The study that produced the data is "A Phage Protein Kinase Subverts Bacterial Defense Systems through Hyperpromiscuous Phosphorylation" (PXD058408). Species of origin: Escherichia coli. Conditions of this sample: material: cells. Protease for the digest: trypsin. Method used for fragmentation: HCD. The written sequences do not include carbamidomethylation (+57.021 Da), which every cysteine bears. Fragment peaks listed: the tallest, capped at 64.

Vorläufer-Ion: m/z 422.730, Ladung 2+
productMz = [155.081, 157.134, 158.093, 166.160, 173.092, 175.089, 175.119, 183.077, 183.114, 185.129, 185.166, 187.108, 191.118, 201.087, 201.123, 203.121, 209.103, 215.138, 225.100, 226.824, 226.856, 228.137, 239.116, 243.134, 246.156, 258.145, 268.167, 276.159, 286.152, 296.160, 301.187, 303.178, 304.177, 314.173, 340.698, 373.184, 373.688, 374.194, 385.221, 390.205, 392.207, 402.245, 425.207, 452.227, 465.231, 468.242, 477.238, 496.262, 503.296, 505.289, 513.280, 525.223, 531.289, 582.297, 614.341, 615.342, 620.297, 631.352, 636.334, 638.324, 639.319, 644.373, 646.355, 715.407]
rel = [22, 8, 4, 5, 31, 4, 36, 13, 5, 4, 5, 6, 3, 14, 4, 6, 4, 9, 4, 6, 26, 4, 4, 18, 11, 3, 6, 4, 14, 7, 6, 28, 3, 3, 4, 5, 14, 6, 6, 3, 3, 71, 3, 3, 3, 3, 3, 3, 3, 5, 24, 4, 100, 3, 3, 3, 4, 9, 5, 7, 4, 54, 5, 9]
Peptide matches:
  EALEVQR, probability 0.99
PTMs: none; Calculated mass: 843.4450 Da; Matched intensity: 65%; From protein: Aminomethyltransferase (gcvT, Q8XD32); Position in protein: 268-274; Species: Escherichia coli; Neutral mass: 843.445 Da
Fragment matches:
  157.134 internal AL-28
  158.093 y1-17
  173.092 a2
  175.119 y1
  183.077 b2-18
  185.129 internal AL
  201.087 b2
  215.138 internal LE-28
  243.134 internal LE
  286.152 y2-17
  296.160 b3-18
  303.178 y2
  314.173 b3
  385.221 y3-17
  402.245 y3
  425.207 b4-18
  513.280 y4-18
  531.289 y4
  644.373 y5
  715.407 y6